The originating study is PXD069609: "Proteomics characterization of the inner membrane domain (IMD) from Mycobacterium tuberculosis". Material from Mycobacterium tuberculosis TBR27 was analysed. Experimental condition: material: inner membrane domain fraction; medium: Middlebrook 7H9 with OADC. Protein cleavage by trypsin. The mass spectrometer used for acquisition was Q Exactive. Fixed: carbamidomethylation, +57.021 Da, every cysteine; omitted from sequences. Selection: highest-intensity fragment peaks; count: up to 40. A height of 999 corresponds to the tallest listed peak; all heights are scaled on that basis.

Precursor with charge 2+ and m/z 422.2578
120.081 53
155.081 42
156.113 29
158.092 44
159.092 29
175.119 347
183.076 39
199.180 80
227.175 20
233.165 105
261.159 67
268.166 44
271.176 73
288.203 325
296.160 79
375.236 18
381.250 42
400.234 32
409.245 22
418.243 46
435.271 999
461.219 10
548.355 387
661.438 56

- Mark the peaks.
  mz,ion
120.081,Imm-F
155.081,a2
158.092,y1-NH3
175.119,y1
183.076,b2
199.180,internal-LL-CO
227.175,internal-LL
233.165,internal-LF-CO
261.159,internal-LF
268.166,a3
271.176,y2-NH3
288.203,y2
296.160,b3
381.250,a4
409.245,b4
418.243,y3-NH3
435.271,y3
548.355,y4
661.438,y5

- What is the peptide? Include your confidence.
  [Gln->pyro-Glu]-QALLFLR
Conf.: confident, 99%

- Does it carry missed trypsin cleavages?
  None present.

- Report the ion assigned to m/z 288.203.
  The signal at m/z 288.203 corresponds to y2, namely the last 2 residues (LR), charge 1+.

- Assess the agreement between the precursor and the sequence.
  That is an error of -0.4 ppm, since the calculated m/z is 422.2580.